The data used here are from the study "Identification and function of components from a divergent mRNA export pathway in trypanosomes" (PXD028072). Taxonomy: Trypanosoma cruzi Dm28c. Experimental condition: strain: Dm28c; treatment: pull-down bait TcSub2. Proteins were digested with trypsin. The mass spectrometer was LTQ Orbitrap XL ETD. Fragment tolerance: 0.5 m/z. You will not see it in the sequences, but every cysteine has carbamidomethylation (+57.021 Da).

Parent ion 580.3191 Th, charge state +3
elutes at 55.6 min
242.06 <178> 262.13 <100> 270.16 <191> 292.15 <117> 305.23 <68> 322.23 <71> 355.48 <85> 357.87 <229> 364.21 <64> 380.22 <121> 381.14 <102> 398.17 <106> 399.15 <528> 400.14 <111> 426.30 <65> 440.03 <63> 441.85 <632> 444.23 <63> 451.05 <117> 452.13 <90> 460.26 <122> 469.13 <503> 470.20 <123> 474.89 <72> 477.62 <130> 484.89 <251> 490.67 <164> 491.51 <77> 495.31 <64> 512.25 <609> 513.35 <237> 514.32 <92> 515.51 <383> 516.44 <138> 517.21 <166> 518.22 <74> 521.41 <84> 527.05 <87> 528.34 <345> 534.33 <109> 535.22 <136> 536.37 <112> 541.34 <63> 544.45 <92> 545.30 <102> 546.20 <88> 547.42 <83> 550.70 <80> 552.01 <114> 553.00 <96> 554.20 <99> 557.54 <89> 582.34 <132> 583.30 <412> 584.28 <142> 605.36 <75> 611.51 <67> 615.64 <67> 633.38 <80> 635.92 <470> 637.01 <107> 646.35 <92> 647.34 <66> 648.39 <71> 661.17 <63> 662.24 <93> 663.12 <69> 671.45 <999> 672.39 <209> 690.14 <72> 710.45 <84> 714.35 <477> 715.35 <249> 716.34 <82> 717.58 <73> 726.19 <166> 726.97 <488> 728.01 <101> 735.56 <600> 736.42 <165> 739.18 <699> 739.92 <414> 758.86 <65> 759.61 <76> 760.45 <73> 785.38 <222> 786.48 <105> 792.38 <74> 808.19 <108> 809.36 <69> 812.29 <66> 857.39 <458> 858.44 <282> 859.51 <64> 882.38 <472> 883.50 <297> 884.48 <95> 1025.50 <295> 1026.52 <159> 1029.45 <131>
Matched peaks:
262.13  y2 +SR
399.15  y3 +H
512.25  y4 +I
583.30  y5 +A
714.35  y6 +M
785.38  y7 +A
882.38  y8 +P
441.85  y8 2+
1029.45  y9 +F
515.51  y9 2+
635.92  y11 2+ +LK
671.45  y12 2+ +A
735.56  y13 2+ +Q
528.34  y14 3+ +L
270.16  b2 +(+27.99)-QL
398.17  b3 +Q
469.13  b4 +A
582.34  b5 +L
710.45  b6 +K
857.39  b7 +F
477.62  b8 2+ +P
1025.50  b9 +A
739.18  b13 2+
495.31  y4-NH3
605.36  b11-H2O 2+
242.06  a2
400.14  y3 iso1
470.20  b4 iso1
584.28  y5 iso1
715.35  y6 iso1
786.48  y7 iso1
858.44  b7 iso1
883.50  y8 iso1
1026.52  b9 iso1
Call: (+27.99)-QLQALKFPAMAIHSR (85%); alternatively other (15%)
Monoisotopic mass: 1737.9348 Da
Intensity explained: 60%
Cleavages seen: 13 of 14
Species: Trypanosoma cruzi
Observed mass: 1737.935 Da
Stretches of unproven order: S14-R15